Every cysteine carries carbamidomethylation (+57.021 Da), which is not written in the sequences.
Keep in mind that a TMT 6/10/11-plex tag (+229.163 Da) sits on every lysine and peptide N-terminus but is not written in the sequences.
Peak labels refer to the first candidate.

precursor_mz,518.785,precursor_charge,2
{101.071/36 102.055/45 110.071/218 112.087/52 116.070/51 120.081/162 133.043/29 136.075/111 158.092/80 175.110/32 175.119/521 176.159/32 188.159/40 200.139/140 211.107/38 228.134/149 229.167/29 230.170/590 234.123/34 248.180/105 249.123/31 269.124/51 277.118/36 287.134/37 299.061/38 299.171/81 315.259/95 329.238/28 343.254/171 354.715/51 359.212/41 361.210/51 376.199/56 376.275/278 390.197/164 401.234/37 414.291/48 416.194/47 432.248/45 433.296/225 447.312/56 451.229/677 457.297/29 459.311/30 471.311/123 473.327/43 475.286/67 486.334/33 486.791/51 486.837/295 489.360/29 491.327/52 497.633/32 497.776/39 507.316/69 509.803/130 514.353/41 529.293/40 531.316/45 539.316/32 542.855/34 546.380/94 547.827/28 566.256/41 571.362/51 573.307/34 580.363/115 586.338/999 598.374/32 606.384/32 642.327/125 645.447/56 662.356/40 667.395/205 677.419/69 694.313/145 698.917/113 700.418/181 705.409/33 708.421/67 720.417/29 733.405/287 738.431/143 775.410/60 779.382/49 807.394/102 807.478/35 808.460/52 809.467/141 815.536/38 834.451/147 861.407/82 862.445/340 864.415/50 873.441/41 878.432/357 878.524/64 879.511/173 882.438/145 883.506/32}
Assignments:
  102.055 imm E
  112.087 imm R-NH3
  120.081 imm F
  158.092 y1-NH3
  175.119 y1
  230.170 intact tag
  287.134 y2-NH3
  315.259 a1
  343.254 b1
  414.291 b2
  451.229 y3
  471.311 b3
  566.256 y4
  586.338 b4
  694.313 y6
  705.409 a5
  733.405 b5
  834.451 a6
  862.445 b6
Best candidate: LAGDFER, probability 0.50; LAGFDER, probability 0.25; something else, probability 0.25
Neutral mass: 1035.555 Da
Likely co-fragmented peptide: AEPDHMVLGK [z=3] - y1 376.275, y2 433.296, y3 546.380, b4 642.327, y4 645.447, b5 779.382

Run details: Derived from Felis catus. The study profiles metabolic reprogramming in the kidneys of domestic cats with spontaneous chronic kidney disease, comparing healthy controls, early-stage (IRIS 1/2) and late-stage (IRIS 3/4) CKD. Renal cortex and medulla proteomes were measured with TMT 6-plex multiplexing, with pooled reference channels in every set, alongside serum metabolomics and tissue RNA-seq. Conditions of this sample: material: kidney cortex. The protein sample was treated with trypsin for digestion. Instrument = Orbitrap Fusion Lumos.